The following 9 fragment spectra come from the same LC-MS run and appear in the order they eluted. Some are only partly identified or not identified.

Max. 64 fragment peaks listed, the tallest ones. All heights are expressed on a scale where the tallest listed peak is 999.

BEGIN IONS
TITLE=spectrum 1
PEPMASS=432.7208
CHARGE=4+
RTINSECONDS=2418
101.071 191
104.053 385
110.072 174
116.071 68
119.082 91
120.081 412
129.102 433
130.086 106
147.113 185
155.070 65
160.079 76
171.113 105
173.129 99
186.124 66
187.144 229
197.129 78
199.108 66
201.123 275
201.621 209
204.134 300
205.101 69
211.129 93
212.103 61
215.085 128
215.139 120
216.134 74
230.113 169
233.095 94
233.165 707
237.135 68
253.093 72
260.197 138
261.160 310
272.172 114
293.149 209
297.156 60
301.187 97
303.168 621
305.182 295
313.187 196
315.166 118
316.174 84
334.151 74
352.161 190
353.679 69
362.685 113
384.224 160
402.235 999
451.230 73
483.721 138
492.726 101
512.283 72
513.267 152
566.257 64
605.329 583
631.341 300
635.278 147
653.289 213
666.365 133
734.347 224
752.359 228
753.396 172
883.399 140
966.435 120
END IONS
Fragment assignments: y(1) = 147.113, y(2) = 204.134, y(3) = 305.182, y(4) = 402.235, y(4)^2 = 201.621, y(6) = 631.341, y(6)^2 = 316.174, b(3) = 352.161, b(4) = 451.230, b(5) = 566.257, b(6) = 653.289, b(7) = 752.359, b(8) = 883.399, b(9)^2 = 492.726, y(1)-H2O = 129.102, y(1)-NH3 = 130.086, y(2)-H2O = 186.124, y(4)-H2O = 384.224, y(5)-H2O = 512.283, y(5)-NH3 = 513.267, b(3)-H2O = 334.151, b(6)-H2O = 635.278, b(7)-H2O = 734.347, b(9)-H2O = 966.435, b(9)-H2O^2 = 483.721, int PT-CO = 171.113, int TI-CO = 187.144, int TI-H2O = 197.129, int PT = 199.108, int MT-CO = 205.101, int TQ-H2O = 212.103, int MT-H2O = 215.085, int TI = 215.139, int TQ = 230.113, int MT = 233.095, int HV = 237.135, int DH = 253.093, immonium Q = 101.071, immonium M = 104.053, immonium H = 110.072
Putative IDs:
1) VDHVDSVMTITQPTGK [0.99]
Modifications: none
Error: -1.1 ppm
Explained intensity: 59%

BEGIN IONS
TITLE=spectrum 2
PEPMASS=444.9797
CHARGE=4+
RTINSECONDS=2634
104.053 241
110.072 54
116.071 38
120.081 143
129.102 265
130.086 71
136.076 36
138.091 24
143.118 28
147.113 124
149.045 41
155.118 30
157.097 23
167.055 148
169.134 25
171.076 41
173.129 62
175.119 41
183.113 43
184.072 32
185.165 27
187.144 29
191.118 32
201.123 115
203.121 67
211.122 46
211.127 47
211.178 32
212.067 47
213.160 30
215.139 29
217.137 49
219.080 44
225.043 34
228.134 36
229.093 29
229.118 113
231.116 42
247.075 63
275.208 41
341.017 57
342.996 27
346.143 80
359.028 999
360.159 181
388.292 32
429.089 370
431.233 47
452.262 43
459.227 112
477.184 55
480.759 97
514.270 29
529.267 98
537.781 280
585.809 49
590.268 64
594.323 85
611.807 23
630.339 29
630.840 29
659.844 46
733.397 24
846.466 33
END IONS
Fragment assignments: y(1) = 147.113, y(2) = 275.208, y(3) = 388.292, y(7) = 846.466, y(8)^2 = 480.759, y(9)^2 = 537.781, y(10)^2 = 594.323, y(11)^2 = 659.844, b(2) = 229.118, b(3) = 360.159, b(4) = 459.227, b(5) = 590.268, y(1)-H2O = 129.102, y(1)-NH3 = 130.086, y(9)-NH3^2 = 529.267, y(10)-NH3^2 = 585.809, a(2) = 201.123, a(4) = 431.233, int DMV = 346.143, int DMVM = 477.184, immonium M = 104.053
Putative IDs:
1) IDMVMINNNNTELKK [0.99]
Modifications: none
Error: -0.7 ppm
Explained intensity: 42%

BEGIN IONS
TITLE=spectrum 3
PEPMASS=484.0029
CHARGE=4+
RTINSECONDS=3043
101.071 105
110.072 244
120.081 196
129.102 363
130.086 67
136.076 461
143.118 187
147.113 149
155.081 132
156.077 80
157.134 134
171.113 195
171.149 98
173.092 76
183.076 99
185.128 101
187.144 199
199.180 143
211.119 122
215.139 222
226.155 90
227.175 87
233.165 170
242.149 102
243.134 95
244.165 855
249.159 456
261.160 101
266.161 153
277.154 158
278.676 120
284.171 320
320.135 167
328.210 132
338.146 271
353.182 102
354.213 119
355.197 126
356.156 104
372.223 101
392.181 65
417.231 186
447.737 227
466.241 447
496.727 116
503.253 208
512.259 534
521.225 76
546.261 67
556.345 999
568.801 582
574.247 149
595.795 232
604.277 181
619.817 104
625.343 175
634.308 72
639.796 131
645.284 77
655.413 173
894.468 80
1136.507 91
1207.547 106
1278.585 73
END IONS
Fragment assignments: y(1) = 147.113, y(2) = 244.165, y(3) = 372.223, y(5) = 556.345, y(5)^2 = 278.676, y(6) = 655.413, y(6)^2 = 328.210, b(2) = 277.154, b(3) = 392.181, b(4) = 521.225, b(5) = 634.308, b(8)^2 = 496.727, b(10) = 1136.507, b(11) = 1207.547, b(11)^2 = 604.277, b(12) = 1278.585, b(12)^2 = 639.796, y(1)-H2O = 129.102, y(1)-NH3 = 130.086, y(2)-H2O = 226.155, y(3)-H2O = 354.213, y(3)-NH3 = 355.197, a(2) = 249.159, int AAV = 242.149, immonium Q = 101.071, immonium Y = 136.076
Putative IDs:
1) LYDELKDDSGAAVALQPK [0.99]
Modifications: none
Error: -0.8 ppm
Explained intensity: 44%

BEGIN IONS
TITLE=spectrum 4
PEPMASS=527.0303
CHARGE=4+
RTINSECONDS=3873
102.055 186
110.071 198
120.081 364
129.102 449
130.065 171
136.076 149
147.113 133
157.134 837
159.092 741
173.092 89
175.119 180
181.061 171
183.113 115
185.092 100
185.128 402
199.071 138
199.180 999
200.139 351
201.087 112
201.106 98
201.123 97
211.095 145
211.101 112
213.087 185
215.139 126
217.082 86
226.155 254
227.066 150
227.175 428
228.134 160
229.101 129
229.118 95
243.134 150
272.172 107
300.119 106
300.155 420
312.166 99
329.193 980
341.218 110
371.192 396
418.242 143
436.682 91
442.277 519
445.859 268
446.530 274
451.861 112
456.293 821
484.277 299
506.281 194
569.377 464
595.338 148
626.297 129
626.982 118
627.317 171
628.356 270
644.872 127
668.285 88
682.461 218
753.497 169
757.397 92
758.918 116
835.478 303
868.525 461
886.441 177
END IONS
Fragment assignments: y(1) = 175.119, y(2) = 272.172, y(3) = 329.193, y(4) = 442.277, y(5) = 628.356, y(6) = 757.397, y(7) = 886.441, y(16)^3 = 626.982, b(2) = 227.175, y(3)-NH3 = 312.166, a(2) = 199.180, immonium E = 102.055, immonium W = 159.092, y(16)^3 13C = 627.317
Putative IDs:
1) LLPKPDQDQLAEEWIGPR [0.90]
Modifications: none
Error: -1.5 ppm
Explained intensity: 31%

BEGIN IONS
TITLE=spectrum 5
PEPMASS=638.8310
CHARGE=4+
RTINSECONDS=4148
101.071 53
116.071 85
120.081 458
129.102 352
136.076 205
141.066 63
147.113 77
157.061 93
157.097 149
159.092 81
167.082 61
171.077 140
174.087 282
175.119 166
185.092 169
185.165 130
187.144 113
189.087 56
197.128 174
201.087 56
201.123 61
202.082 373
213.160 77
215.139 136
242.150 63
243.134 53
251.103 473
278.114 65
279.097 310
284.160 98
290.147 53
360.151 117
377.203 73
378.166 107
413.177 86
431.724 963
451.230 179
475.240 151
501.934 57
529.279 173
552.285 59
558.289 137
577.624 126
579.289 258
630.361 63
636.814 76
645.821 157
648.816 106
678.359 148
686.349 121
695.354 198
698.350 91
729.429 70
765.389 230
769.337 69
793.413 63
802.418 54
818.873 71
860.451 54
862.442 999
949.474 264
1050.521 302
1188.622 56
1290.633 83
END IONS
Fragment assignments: y(1) = 175.119, y(3) = 451.230, y(4) = 579.289, y(4)^2 = 290.147, y(5) = 678.359, y(6) = 765.389, y(7) = 862.442, y(7)^2 = 431.724, y(8) = 949.474, y(8)^2 = 475.240, y(9) = 1050.521, b(2) = 202.082, b(4) = 360.151, b(13) = 1290.633, b(13)^2 = 645.821, b(14)^2 = 695.354, b(16)^2 = 802.418, b(5)-H2O = 413.177, b(13)-H2O^2 = 636.814, b(14)-H2O^2 = 686.349, b(16)-H2O^2 = 793.413, a(2) = 174.087, int GV-CO = 129.102, int GV = 157.097, int PS-H2O = 167.082, int TS-H2O = 171.077, int PS = 185.092, int VI-CO = 185.165, int IT-CO = 187.144, int TS = 189.087, int IT-H2O = 197.128, int SL = 201.123, int VI = 213.160, int IT = 215.139, int PSV = 284.160, immonium Q = 101.071, immonium F = 120.081
Putative IDs:
1) NSGTATEKPSLFGVITSPSVQFER [0.99]
Modifications: none
Error: +1.2 ppm
Explained intensity: 72%

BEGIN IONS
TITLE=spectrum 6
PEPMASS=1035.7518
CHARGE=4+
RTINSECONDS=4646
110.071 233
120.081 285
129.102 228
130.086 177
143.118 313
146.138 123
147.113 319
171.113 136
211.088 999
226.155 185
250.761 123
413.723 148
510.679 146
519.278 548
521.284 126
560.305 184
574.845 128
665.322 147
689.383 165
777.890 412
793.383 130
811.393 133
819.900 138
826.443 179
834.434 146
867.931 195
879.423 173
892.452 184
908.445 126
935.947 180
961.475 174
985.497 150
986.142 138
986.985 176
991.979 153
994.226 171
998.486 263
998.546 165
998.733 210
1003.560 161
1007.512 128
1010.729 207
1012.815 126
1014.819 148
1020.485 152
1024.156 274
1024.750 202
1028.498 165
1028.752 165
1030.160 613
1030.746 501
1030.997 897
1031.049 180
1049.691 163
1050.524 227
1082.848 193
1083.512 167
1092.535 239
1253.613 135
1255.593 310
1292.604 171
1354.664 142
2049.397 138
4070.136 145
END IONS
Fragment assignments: y(1) = 147.113, y(5) = 519.278, y(7) = 689.383, y(8) = 826.443, y(8)^2 = 413.723, y(13) = 1354.664, y(27)^3 = 998.486, y(30)^3 = 1083.512, b(2) = 171.113, b(6) = 665.322, b(8) = 793.383, b(9) = 892.452, b(11) = 1050.524, b(19)^2 = 1028.498, y(1)-H2O = 129.102, y(1)-NH3 = 130.086, b(10)-H2O = 961.475, a(2) = 143.118, immonium H = 110.071, immonium F = 120.081
Putative IDs:
1) AVLDEHGAVSAPEKEYDFPGVTC[+71.0371]ISVNDEVAHGIPSTSK [0.90]

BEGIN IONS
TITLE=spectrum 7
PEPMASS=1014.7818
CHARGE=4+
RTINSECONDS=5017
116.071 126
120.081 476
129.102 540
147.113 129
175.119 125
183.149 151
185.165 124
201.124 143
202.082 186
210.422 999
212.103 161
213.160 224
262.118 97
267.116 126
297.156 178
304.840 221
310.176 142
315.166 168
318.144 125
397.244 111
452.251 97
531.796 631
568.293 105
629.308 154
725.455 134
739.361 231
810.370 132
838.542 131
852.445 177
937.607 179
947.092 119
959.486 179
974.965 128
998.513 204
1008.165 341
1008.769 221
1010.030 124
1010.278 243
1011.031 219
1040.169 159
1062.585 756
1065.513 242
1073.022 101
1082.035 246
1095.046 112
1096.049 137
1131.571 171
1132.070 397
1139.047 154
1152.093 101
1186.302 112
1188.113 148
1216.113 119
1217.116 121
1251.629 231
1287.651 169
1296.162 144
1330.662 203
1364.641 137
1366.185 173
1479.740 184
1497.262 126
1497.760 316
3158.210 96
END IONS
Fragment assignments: y(1) = 147.113, y(4) = 452.251, y(7) = 739.361, y(8) = 852.445, y(10) = 1062.585, y(10)^2 = 531.796, y(21)^2 = 1095.046, y(23)^2 = 1216.113, y(24)^2 = 1251.629, y(26)^2 = 1330.662, y(27)^2 = 1366.185, y(31)^3 = 1040.169, b(2) = 201.124, b(7) = 725.455, b(8) = 838.542, b(9) = 937.607, b(30)^2 = 1497.262, b(30)^3 = 998.513, y(1)-H2O = 129.102, precursor-H2O^4 = 1010.030, precursor-NH3^4 = 1010.278, int PTVV = 397.244, immonium F = 120.081, b(30)^2 13C = 1497.760
Putative IDs:
1) VTKPTVVLVNDGTASAAEIM(ox)AAALHESSNVPLIGETTFGK selected as M+1 [0.90]
Modifications: oxidation on M20
Explained intensity: 44%

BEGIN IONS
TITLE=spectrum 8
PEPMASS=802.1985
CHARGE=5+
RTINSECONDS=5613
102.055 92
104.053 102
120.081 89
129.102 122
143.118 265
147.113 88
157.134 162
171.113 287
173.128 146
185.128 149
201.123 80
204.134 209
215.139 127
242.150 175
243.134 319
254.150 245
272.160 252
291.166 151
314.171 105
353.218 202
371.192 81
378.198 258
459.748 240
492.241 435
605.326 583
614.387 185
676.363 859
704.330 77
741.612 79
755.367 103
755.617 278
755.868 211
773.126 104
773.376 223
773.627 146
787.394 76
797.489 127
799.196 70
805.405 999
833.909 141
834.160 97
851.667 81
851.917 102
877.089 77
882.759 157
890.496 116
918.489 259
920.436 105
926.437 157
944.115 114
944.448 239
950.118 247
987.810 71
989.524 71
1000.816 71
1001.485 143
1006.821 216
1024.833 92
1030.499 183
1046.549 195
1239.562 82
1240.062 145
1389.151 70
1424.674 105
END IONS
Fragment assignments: y(1) = 147.113, y(2) = 204.134, y(3) = 291.166, y(4) = 378.198, y(5) = 492.241, y(6) = 605.326, y(7) = 676.363, y(8) = 805.405, y(9) = 918.489, y(9)^2 = 459.748, y(10) = 989.524, y(11) = 1046.549, b(2) = 171.113, b(3) = 272.160, b(25)^2 = 1389.151, b(25)^3 = 926.437, b(26)^2 = 1424.674, b(26)^3 = 950.118, b(27)^3 = 987.810, b(28)^3 = 1006.821, b(29)^3 = 1030.499, y(1)-H2O = 129.102, y(8)-H2O = 787.394, b(3)-H2O = 254.150, b(4)-H2O = 353.218, a(2) = 143.118, int AL-CO = 157.134, int TV-CO = 173.128, int AL = 185.128, int TV = 201.123, int LT = 215.139, int LQ = 242.150, int LE = 243.134, int ALE = 314.171, int GALE = 371.192, immonium E = 102.055, immonium M = 104.053, immonium F = 120.081
Putative IDs:
1) GLTVMENLLQGHPDIQAVFAHNDEM(ox)ALGALEAINSSGK [0.50]
2) GLTVM(ox)ENLLQGHPDIQAVFAHNDEMALGALEAINSSGK [0.40]
These differ only in where the modification sits.

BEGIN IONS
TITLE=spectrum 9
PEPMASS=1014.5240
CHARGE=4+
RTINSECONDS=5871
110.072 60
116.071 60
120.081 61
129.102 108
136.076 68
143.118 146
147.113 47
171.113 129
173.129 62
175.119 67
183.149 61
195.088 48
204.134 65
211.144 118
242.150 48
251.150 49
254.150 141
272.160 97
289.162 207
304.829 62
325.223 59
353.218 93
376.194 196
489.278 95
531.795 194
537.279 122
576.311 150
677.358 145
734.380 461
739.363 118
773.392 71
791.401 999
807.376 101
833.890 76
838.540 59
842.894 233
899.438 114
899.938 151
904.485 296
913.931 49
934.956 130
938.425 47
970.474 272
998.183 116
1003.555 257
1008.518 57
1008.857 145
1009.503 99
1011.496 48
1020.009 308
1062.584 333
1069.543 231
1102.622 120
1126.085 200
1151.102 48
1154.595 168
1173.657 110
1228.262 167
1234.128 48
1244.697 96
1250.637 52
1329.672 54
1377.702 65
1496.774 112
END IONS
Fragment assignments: y(1) = 147.113, y(2) = 204.134, y(7) = 739.363, y(10) = 1062.584, y(10)^2 = 531.795, b(8) = 838.540, y(1)-H2O = 129.102, a(2) = 173.129, immonium H = 110.072, immonium F = 120.081
Putative IDs:
1) VTKPTVVLVNDGTASAAEIM(ox)AAALHESSNVPLIGETTFGK [0.60]

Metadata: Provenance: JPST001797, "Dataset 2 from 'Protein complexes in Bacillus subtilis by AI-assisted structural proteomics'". Source organism: Bacillus subtilis subsp. subtilis str. 168. Conditions of this sample: strain: 168; material: cell debris (insoluble fraction); treatment: in-cell crosslinking with DSSO; fraction: SCX 5. Enzyme used for proteolysis: trypsin. What were the spectra measured on? Q Exactive HF.